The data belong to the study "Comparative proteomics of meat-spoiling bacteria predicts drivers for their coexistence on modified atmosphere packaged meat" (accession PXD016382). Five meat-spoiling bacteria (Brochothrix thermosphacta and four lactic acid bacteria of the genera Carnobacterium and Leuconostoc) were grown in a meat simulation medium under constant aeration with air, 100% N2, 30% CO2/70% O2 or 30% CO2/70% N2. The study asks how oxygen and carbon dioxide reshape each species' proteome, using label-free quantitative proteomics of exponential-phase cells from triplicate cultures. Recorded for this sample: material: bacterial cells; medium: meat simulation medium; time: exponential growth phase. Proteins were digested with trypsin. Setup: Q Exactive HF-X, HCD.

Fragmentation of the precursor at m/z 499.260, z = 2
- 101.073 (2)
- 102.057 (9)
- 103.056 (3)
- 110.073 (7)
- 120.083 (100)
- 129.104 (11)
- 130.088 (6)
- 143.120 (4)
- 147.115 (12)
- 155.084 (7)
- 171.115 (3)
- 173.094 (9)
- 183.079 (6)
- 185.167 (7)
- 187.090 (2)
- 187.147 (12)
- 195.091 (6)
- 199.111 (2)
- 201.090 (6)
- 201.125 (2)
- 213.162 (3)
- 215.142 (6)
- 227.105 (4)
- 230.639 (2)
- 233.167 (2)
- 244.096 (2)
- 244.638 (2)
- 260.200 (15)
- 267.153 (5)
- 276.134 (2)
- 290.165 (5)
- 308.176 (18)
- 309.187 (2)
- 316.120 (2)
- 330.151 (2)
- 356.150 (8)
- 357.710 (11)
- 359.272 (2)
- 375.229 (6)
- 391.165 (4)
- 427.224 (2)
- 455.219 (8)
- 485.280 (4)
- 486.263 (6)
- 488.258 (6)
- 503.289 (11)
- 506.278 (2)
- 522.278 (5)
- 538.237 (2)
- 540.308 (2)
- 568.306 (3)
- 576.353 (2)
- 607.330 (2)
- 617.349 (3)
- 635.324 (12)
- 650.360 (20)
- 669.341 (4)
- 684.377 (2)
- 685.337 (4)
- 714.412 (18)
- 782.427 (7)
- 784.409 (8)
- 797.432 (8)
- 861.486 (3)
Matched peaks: 147.115: y1 +K, 260.200: y2 +L, 375.229: y3 +D, 503.289: y4 +Q, 650.360: y5 +F, 797.432: y6 +F, 201.090: b2 +EA, 129.104: y1-H2O, 130.088: y1-NH3, 485.280: y4-H2O, 486.263: y4-NH3, 183.079: b2-H2O, 330.151: b3-H2O, 102.057: a1, 173.094: a2, 244.096: internal QD, 391.165: internal FQD, 538.237: internal FFQD, 101.073: imm(Q), 120.083: imm(F)
Suggested sequence: EAFFQDLK
Confidence: very high, 99%
PTMs: none
Cleavages seen: 6 of 7
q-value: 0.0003
Source protein: Fatty acid-binding protein DegV (CKN69_10910, A0A7Z8G3Z0)
Position in protein: 48-55
Observed mass: 996.505 Da
Stretches of unproven order: E1-A2